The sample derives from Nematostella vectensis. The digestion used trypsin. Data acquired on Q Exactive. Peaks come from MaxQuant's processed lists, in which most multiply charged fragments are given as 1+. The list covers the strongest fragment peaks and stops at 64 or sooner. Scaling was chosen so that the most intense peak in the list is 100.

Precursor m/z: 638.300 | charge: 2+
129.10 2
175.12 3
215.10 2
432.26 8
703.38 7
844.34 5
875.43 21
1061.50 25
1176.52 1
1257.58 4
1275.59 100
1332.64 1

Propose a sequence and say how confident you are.
VDADGDRDLGSR [secure]

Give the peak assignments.
175.12 y1, 215.10 b2, 432.26 y4, 703.38 y6, 844.34 b8, 875.43 y8, 1061.50 y10, 1176.52 y11, 1275.59 parent

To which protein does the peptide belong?
protein disulfide-isomerase (NEMVEDRAFT_v1g239368, A7RMG9), residues 79 to 90.

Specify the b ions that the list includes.
b2 and b8.

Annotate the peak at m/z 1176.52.
Peak m/z 1176.52 -> y11: the last 11 residues (DADGDRDLGSR), charge 1+.